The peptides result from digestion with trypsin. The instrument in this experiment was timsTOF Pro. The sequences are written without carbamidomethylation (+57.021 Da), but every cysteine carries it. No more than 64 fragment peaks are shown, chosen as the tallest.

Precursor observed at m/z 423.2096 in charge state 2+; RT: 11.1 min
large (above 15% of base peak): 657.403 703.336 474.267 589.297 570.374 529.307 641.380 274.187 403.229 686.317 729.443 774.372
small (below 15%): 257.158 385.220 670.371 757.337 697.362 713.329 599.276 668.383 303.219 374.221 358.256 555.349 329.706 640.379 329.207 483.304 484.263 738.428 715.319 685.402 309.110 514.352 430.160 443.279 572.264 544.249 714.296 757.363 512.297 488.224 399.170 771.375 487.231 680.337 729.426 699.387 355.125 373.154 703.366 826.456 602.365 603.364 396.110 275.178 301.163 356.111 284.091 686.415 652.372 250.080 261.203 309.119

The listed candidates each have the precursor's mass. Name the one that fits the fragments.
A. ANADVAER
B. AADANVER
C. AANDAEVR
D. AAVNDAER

Option: C; peptide: AANDAEVR. b and y ions matched in the spectrum: 3 for A, 3 for B, 6 for C and 2 for D.

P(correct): 0.99
Peak annotations: 703.336 (y6), 474.267 (y4), 589.297 (y5), 274.187 (y2), 403.229 (y3), 686.317 (y6-NH3), 774.372 (y7), 257.158 (y2-NH3), 385.220 (y3-H2O), 572.264 (y5-NH3), 355.125 (b4-NH3)